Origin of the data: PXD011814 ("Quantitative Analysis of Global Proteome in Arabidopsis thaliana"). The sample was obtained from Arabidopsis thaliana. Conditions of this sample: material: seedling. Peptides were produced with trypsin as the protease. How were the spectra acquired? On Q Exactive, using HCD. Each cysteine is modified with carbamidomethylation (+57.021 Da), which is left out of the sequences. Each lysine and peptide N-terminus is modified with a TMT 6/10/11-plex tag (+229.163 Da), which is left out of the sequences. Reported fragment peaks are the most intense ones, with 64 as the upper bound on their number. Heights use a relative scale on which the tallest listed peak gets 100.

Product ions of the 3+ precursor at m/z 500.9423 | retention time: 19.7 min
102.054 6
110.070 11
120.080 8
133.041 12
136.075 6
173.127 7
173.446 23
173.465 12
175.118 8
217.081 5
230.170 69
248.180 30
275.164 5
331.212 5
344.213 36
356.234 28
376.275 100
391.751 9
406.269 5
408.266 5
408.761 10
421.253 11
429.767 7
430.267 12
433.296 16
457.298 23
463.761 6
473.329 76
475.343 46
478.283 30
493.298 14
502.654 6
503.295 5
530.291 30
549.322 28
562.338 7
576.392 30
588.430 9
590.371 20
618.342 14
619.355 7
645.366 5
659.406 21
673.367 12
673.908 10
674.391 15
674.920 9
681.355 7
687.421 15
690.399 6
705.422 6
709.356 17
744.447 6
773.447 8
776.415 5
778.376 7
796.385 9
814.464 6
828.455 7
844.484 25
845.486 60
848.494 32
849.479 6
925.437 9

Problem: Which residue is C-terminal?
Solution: K, lysine.

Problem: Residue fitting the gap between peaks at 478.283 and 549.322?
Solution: The residue mass of alanine (A) is 71.037, which matches the gap of 71.039.

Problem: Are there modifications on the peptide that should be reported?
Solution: None.

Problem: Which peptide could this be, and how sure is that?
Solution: TFACSETVK
Confidence: firm, 99%

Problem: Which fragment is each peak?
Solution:
102.054 → E immonium
120.080 → F immonium
133.041 → C(cam) immonium
230.170 → cleaved tag
331.212 → b1
344.213 → y4-18(2+)
376.275 → y1
475.343 → y2
478.283 → b2
549.322 → b3
576.392 → y3
681.355 → a4
687.421 → y4-18
705.422 → y4
709.356 → b4
778.376 → b5-18
796.385 → b5
925.437 → b6

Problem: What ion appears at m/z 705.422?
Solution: m/z 705.422: y4, the last 4 residues (ETVK), charge 1+.

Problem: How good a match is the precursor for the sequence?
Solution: Calculated m/z: 500.9426; error: -0.6 ppm.

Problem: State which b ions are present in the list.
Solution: b1, b2, b3, b4, b5 and b6.

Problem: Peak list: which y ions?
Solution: y1, y2, y3 and y4.